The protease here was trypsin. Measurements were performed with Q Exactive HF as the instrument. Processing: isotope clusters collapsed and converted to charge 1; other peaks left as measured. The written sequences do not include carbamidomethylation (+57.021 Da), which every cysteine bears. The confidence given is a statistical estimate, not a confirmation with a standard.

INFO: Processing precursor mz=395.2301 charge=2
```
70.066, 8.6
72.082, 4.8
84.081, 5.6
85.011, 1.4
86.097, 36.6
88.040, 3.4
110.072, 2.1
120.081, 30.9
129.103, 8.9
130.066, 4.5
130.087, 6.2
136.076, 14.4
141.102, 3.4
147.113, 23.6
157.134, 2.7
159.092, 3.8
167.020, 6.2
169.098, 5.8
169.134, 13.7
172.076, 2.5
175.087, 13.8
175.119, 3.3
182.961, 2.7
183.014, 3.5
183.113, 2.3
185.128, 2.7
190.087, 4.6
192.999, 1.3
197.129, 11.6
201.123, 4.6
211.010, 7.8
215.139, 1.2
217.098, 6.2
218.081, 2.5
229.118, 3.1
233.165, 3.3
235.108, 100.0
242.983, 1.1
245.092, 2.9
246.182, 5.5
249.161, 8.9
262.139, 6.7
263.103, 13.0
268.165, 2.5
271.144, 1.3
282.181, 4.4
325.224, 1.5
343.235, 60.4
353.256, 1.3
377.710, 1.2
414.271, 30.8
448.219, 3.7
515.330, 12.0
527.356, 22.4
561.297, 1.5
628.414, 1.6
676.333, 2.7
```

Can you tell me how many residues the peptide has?
Peptide length = 7 residues.

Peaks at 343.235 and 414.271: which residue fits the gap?
They sit 71.036 apart, and that matches alanine (A) (residue mass 71.037).

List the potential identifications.
DFLAPVK - high

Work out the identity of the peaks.
235.108 -> a2, 343.235 -> y3, 86.097 -> Imm-L/I, 120.081 -> Imm-F, 414.271 -> y4, 147.113 -> y1, 527.356 -> y5, 169.134 -> int PV-CO, 263.103 -> b2, 197.129 -> int PV, 129.103 -> y1-H2O, 70.066 -> Imm-P, 130.087 -> y1-NH3, 169.098 -> int AP, 84.081 -> Imm-K-NH3, 246.182 -> y2, 72.082 -> Imm-V, 282.181 -> int LAP, 141.102 -> int AP-CO, 88.040 -> a1, 245.092 -> b2-H2O, 157.134 -> int LA-CO, 185.128 -> int LA, 268.165 -> int APV, 325.224 -> y3-H2O

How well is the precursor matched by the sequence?
The calculated value is m/z 395.2289, and the resulting error is +3.0 ppm.

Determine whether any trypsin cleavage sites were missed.
No.

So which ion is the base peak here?
m/z 235.108 is assigned as a2, that is, the first 2 residues (DF), charge 1+, minus CO.

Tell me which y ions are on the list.
y1, y2, y3, y4 and y5.